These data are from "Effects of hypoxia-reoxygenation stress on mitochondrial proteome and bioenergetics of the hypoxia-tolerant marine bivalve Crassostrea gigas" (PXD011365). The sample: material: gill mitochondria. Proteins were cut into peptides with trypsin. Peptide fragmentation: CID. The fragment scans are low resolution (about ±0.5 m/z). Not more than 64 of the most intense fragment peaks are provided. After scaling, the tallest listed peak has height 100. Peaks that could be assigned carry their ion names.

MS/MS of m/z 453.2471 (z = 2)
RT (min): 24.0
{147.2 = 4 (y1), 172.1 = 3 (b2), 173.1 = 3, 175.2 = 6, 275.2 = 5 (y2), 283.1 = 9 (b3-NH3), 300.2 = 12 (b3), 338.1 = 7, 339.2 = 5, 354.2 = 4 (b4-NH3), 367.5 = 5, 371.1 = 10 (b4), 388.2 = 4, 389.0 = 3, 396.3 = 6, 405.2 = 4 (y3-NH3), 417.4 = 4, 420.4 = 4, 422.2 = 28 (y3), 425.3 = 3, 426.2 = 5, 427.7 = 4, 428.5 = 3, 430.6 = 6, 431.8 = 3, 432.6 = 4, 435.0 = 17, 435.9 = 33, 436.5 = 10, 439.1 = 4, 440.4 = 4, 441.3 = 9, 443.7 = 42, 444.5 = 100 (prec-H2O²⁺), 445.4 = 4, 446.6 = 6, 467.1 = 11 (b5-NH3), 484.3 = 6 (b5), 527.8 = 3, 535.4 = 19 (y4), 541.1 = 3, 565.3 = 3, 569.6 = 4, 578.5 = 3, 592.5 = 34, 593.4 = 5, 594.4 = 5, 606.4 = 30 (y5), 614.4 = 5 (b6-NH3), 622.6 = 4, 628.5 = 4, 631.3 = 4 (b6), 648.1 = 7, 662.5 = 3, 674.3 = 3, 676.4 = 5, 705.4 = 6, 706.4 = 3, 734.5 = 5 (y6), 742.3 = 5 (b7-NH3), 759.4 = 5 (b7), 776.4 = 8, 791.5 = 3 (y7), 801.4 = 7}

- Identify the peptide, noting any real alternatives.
  NGQALFQK
Confidence: secure, 99%

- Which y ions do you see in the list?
  y1, y2, y3, y4, y5, y6 and y7.

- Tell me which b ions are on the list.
  b2, b3, b4, b5, b6 and b7.